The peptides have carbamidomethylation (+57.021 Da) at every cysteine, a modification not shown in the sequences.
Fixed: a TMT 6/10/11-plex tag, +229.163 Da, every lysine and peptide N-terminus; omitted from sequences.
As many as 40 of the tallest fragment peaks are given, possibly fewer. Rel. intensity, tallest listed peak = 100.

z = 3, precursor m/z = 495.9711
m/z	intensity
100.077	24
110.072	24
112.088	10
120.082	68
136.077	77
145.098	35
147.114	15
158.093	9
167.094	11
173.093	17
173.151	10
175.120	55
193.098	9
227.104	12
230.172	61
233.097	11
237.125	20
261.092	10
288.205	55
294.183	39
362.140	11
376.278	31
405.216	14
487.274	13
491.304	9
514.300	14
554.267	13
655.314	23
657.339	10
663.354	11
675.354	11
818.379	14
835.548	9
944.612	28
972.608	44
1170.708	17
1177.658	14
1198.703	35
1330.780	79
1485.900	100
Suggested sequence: FKTHPEIR - probable, 95%
Mods: only the fixed ones
Elemental formula: C63[13C]8H114N16[15N]2O16
Theoretical neutral mass: 1484.8869 Da
Intensity explained: 49%
Cleavages seen: 4 of 7
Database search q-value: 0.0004
Taxon: Cupriavidus necator
Neutral mass: 1484.891 Da
Identified fragments: 110.072 -> immonium H; 112.088 -> immonium R-NH3; 120.082 -> immonium F; 158.093 -> y1-NH3; 175.120 -> y1; 230.172 -> whole tag; 288.205 -> y2; 514.300 -> y4; 835.548 -> b3; 944.612 -> a4; 972.608 -> b4; 1170.708 -> a6; 1198.703 -> b6; 1485.900 -> prec

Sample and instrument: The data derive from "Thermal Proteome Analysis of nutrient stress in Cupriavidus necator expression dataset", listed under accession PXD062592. Species sampled: Cupriavidus necator H16. The sample: strain: H16; material: cells. For digestion, trypsin was used. Instrument used: Q Exactive. Processing: isotope clusters collapsed and converted to charge 1; other peaks left as measured.